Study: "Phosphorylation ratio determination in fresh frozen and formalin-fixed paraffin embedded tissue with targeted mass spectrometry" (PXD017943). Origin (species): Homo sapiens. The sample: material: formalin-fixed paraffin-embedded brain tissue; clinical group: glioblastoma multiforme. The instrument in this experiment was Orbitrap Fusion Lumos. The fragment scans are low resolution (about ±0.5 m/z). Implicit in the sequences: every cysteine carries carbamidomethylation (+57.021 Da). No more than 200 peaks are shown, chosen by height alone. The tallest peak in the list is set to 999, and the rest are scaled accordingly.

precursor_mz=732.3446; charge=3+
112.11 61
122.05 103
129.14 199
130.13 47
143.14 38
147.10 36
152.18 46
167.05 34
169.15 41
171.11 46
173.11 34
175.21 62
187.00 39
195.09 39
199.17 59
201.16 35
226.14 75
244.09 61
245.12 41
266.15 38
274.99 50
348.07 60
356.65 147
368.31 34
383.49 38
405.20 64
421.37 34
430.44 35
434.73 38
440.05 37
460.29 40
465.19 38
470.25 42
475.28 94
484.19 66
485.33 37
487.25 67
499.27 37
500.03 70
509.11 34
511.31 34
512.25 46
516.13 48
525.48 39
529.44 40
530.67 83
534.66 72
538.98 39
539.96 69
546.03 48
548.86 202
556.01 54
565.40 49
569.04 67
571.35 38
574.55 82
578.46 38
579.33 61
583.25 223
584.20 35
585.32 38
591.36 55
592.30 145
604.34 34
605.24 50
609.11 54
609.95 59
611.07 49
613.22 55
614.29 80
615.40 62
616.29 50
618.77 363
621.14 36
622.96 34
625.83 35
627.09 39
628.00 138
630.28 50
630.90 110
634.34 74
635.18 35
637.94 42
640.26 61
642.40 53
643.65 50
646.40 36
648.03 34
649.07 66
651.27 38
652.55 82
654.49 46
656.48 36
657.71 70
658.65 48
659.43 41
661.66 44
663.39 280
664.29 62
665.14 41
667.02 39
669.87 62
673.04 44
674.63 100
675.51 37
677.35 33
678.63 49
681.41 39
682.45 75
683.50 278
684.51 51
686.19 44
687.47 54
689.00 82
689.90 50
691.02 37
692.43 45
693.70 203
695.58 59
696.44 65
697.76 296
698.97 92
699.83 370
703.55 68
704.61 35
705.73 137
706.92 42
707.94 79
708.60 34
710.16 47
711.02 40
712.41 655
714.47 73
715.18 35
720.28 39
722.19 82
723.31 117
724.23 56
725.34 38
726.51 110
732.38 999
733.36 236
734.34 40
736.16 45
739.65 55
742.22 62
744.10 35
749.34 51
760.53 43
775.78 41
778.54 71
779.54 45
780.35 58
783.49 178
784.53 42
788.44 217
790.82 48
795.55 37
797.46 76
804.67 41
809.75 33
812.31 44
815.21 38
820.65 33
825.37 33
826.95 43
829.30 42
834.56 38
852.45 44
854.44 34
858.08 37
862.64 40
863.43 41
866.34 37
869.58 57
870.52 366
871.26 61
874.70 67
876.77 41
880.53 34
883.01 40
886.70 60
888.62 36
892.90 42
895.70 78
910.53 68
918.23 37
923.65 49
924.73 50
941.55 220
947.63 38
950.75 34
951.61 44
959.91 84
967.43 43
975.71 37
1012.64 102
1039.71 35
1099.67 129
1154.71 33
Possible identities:
1. RRSELS[Phospho]SAESAASAPQGASPR | 50%
2. RRSELSS[Phospho]AESAASAPQGASPR | 25%
3. RRS[Phospho]ELSSAESAASAPQGASPR | 25%
Too few site-determining ions to place the modification firmly.
From protein: Adenomatous polyposis coli protein 2 (APC2, O95996)
Position in protein: 2007-2027
Taxon: Homo sapiens
Peak identities for the first candidate: 129.14 = a1; 175.21 = y1; 356.65 = b6-H3PO4 2+ or y7 2+; 405.20 = b6 2+; 487.25 = y5; 500.03 = b9-H3PO4 2+; 529.44 = b4; 548.86 = b9 2+; 592.30 = b10 2+; 615.40 = y6; 628.00 = b11 2+; 642.40 = b5; 663.39 = b12 2+; 674.63 = b20 3+ or y20-H2O 3+; 693.70 = b14-H3PO4 2+ or y15 2+; 699.83 = precursor-H3PO4 3+; 712.41 = y7; 726.51 = precursor-H2O 3+; 783.49 = y8; 784.53 = y8 13C; 869.58 = b8-H3PO4; 870.52 = y9; 941.55 = y10; 967.43 = b8; 1012.64 = y11; 1099.67 = y12